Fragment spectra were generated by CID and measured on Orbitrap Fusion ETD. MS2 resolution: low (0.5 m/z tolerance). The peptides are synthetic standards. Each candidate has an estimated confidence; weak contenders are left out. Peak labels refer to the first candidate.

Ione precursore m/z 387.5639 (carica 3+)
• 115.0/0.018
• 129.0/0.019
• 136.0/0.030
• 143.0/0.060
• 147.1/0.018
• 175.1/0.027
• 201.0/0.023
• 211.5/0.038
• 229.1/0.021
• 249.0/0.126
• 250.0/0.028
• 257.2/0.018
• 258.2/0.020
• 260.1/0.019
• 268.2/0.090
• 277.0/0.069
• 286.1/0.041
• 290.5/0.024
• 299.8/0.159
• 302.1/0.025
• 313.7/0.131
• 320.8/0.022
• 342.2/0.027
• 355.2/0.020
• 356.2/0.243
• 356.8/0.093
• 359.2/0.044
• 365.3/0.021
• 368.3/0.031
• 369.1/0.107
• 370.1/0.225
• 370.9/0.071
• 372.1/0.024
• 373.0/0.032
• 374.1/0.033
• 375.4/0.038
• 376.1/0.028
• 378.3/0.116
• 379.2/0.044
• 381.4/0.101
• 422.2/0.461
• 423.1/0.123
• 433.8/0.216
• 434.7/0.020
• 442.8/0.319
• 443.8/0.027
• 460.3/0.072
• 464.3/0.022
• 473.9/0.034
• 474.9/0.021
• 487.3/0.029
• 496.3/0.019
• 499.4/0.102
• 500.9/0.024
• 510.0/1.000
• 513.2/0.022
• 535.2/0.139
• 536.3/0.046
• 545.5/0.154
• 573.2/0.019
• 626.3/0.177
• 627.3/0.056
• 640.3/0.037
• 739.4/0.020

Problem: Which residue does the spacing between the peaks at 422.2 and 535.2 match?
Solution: The spacing of 113.0 matches leucine or isoleucine (L/I), whose residue mass is 113.1.

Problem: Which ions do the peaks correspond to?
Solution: y3 at 422.2 | y4 at 535.2 | y4^2+ at 268.2 | y7^2+ at 460.3 | y8^2+ at 510.0 | y9^2+ at 545.5 | b2 at 143.0 | b5 at 513.2 | b6 at 626.3 | b6^2+ at 313.7 | b7 at 739.4 | b7^2+ or a4 at 370.1 | y3 isotope at 423.1 | y4 isotope at 536.3 | b6 isotope at 627.3

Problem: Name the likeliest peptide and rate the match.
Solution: AAVRDLIFQK - 99%

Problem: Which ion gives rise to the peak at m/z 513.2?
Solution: That's b5 at m/z 513.2, in other words the first 5 residues (AAVRD), charge 1+.

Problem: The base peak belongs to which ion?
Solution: m/z 510.0 is identified as y8^2+, representing the last 8 residues (VRDLIFQK), charge 2+.

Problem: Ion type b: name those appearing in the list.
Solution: b2, b5, b6 and b7.

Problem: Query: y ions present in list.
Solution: y3, y4, y7, y8 and y9.